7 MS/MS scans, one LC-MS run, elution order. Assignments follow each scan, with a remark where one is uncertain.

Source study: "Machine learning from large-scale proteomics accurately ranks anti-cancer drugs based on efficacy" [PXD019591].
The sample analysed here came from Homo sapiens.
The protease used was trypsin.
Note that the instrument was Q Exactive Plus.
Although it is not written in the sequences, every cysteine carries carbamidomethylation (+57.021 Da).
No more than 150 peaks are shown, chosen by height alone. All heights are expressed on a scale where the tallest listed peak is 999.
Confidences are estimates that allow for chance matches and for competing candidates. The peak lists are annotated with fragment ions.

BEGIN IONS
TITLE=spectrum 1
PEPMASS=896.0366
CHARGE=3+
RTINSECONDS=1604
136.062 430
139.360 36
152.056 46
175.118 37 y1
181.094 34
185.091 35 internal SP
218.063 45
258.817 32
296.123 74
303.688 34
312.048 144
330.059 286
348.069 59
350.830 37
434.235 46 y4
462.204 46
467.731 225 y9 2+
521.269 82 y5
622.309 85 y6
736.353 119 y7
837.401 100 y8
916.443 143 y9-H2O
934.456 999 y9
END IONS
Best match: ASPSENNAGGGS(+79.97)PSSGSGGNPTNTSGTTR (0.30); or AS(+79.97)PSENNAGGGSPSSGSGGNPTNTSGTTR (0.25); or ASPSENNAGGGSPSSGS(+79.97)GGNPTNTSGTTR (0.10); or ASPSENNAGGGSPSS(+79.97)GSGGNPTNTSGTTR (0.05)
Same sequence; the site is what is uncertain.

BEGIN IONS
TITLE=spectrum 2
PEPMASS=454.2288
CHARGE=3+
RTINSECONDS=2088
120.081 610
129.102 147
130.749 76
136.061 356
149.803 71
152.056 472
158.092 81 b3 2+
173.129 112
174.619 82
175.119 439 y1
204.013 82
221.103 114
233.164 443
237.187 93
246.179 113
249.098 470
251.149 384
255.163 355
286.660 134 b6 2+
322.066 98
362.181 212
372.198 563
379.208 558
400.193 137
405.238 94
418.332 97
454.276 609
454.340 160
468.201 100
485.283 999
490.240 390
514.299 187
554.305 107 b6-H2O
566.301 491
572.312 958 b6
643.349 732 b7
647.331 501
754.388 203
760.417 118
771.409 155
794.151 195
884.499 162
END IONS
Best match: RGTLSGAPAPPT(+79.97)R (0.55); or QPRPSSQYNQR (0.10)
The fragments do not clearly separate these candidates.

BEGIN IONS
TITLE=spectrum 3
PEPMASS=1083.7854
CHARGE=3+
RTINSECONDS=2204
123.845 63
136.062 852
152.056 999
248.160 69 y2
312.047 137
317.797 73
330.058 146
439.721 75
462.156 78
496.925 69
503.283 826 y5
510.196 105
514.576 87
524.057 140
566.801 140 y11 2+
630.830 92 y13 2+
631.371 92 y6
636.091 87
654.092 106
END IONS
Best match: GTGSGGQLQDLDCSSS(+79.97)DDEGAAQNSTKPSATK (0.15); or GTGSGGQLQDLDCSS(+79.97)SDDEGAAQNSTKPSATK (0.15); or GTGSGGQLQDLDCS(+79.97)SSDDEGAAQNSTKPSATK (0.15); or GTGS(+79.97)GGQLQDLDCSSSDDEGAAQNSTKPSATK (0.10)
Same sequence; the site is what is uncertain.

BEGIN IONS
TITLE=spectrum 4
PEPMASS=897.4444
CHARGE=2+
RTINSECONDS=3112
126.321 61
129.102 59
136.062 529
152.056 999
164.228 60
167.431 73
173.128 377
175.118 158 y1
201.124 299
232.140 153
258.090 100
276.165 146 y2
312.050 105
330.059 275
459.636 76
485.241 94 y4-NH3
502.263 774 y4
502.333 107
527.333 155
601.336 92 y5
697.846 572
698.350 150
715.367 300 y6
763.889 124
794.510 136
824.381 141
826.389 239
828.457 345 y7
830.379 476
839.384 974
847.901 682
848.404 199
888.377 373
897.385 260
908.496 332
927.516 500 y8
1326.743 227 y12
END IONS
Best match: S(+79.97)TQAATQVVLNVPETR (0.70); or ST(+79.97)QAATQVVLNVPETR (0.25)
Same sequence; the site is what is uncertain.
Source protein: Mitochondrial-processing peptidase subunit beta (PMPCB, O75439)

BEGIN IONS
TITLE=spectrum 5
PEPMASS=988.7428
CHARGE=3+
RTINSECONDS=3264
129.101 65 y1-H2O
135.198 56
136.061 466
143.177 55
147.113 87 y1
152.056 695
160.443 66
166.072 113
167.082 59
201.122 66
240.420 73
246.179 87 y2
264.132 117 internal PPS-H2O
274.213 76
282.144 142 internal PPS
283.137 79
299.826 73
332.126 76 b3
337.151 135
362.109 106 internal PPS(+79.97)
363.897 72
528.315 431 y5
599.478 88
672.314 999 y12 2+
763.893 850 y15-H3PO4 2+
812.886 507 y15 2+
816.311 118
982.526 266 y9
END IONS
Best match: MAESPCS(+79.97)PSGQQPPSPPS(+79.97)PDELPANVK (0.40); or MAES(+79.97)PCSPSGQQPPSPPS(+79.97)PDELPANVK (0.35); or MAESPCSPS(+79.97)GQQPPSPPS(+79.97)PDELPANVK (0.10)
Same sequence; the site is what is uncertain.
Source protein: Protein scribble homolog (SCRIB, Q14160)

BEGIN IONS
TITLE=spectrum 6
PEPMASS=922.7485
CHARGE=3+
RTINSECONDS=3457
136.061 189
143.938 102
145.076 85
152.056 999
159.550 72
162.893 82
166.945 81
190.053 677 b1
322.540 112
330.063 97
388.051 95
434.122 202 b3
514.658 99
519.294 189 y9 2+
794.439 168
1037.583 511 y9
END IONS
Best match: (+42.01)-M(+15.99)EDLDQSPLVSSSDS(+79.97)PPRPQPAFK (0.30); or (+42.01)-M(+15.99)EDLDQS(+79.97)PLVSSSDSPPRPQPAFK (0.10); or (+42.01)-M(+15.99)EDLDQSPLVSSS(+79.97)DSPPRPQPAFK (0.10); or (+42.01)-M(+15.99)EDLDQSPLVS(+79.97)SSDSPPRPQPAFK (0.05)
Same sequence; the site is what is uncertain.

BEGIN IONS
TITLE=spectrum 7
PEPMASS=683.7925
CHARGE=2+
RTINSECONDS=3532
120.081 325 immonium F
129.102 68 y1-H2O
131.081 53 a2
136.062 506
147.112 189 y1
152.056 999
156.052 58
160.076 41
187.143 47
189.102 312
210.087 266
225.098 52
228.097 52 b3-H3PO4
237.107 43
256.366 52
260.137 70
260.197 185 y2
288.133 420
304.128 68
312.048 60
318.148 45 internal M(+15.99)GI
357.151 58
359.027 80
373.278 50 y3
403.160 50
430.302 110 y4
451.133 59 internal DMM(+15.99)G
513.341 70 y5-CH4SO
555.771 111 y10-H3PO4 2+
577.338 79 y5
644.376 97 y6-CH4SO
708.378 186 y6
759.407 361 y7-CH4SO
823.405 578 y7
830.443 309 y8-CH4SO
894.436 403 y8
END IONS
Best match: ASS(+79.97)FADMM(+15.99)GILK (0.60); or AS(+79.97)SFADMM(+15.99)GILK (0.35)
Same sequence; the site is what is uncertain.
Source protein: Mitochondrial fission regulator 1-like (MTFR1L, Q9H019)